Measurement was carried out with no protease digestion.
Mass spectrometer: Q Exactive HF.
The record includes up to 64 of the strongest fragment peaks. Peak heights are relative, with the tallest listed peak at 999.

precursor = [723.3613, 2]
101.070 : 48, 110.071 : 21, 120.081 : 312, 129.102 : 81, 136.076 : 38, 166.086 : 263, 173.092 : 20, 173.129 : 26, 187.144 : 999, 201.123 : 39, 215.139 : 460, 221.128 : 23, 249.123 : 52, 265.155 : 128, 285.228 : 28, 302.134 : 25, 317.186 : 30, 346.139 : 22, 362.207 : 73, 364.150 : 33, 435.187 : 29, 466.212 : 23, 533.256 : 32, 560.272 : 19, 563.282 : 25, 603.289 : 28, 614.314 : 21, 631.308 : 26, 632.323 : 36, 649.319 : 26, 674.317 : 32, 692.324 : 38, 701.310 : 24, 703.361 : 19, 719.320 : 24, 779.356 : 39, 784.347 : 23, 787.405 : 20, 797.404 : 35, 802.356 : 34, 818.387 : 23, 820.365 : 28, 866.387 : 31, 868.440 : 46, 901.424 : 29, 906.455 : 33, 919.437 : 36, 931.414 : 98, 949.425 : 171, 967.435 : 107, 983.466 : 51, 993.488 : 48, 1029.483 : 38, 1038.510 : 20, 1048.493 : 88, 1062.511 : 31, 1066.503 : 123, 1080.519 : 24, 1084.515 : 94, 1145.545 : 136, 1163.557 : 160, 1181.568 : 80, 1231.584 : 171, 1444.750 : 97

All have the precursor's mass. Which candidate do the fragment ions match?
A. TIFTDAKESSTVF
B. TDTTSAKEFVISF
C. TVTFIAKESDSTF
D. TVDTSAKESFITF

It's A: TIFTDAKESSTVF. Series b and y, matched ions: 14 for A, 2 for B, 2 for C and 6 for D.

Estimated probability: 99%
What each peak is:
166.086: y1
265.155: y2
797.404: y7
868.440: y8
983.466: y9
1084.515: y10
1231.584: y11
215.139: b2
362.207: b3
649.319: b6
906.455: b8
993.488: b9
1080.519: b10
1181.568: b11
1066.503: y10-H2O
560.272: b5-H2O
631.308: b6-H2O
1062.511: b10-H2O
1163.557: b11-H2O
187.144: a2
173.129: int TV-CO
201.123: int TV
221.128: int FT-CO
249.123: int FT
346.139: int FTD-H2O
364.150: int FTD
435.187: int FTDA
120.081: F immonium